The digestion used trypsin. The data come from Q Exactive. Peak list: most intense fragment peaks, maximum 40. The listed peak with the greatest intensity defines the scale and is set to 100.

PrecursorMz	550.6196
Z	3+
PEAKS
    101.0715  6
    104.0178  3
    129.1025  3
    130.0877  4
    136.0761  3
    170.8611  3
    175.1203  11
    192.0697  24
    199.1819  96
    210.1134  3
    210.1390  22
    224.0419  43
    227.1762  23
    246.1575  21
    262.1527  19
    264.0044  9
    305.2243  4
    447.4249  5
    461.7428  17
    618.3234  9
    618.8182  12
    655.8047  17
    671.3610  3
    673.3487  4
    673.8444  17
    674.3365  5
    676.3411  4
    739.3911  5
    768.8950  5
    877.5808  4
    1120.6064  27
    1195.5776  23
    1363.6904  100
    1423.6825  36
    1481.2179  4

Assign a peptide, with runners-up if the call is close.
LLIDGTDIRDYEAR
Confidence: 0.99

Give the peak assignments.
136.0761 (Imm-Y), 175.1203 (y1), 199.1819 (a2), 227.1762 (b2), 246.1575 (y2), 461.7428 (y7++), 655.8047 (y11++), 768.8950 (y13++), 1195.5776 (y10), 1423.6825 (y12)

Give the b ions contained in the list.
b2.

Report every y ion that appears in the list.
y1, y2, y7, y10, y11, y12 and y13.